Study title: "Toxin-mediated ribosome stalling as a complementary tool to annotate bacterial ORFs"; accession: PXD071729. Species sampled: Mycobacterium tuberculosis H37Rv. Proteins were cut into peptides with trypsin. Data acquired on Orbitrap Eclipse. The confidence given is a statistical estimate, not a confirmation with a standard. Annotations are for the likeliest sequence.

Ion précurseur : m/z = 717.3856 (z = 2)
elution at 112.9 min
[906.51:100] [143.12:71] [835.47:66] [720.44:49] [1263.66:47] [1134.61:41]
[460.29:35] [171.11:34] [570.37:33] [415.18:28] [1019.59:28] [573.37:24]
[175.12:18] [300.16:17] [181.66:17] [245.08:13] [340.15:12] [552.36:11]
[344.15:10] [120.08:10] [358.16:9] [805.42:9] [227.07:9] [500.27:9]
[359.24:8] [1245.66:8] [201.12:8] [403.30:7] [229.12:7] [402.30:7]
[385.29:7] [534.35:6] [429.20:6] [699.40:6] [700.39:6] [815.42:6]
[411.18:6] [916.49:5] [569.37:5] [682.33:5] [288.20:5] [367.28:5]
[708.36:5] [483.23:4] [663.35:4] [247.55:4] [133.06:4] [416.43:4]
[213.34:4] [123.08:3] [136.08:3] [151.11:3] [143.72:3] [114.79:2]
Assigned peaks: {"Imm-F": 120.08, "a2+": 143.12, "b2+": 171.11, "y1+": 175.12, "int. VE-CO": 201.12, "int. ED-H2O": 227.07, "int. VE": 229.12, "int. ED": 245.08, "y2+": 288.20, "b3+": 300.16, "int. EDL-H2O": 340.15, "int. VED": 344.15, "int. EDL": 358.16, "y3+": 359.24, "b4+": 415.18, "int. EDLA": 429.20, "y4+": 460.29, "y5+": 573.37, "y6+": 720.44, "y7+": 835.47, "y8+": 906.51, "y9+": 1019.59, "y10+": 1134.61, "y11+": 1263.66}
Best hit: AVEDLADFITALR, probability 0.99
Modified residues: none
Chemical formula: C64H104N16O21
Monoisotopic mass: 1432.7562 Da
Mass error: +0.3 ppm
Share of listed intensity explained: 76%
Cleavages seen: 11 of 12
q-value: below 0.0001
Precursor neutral mass: 1432.757 Da
Stretches of unproven order: A1-V2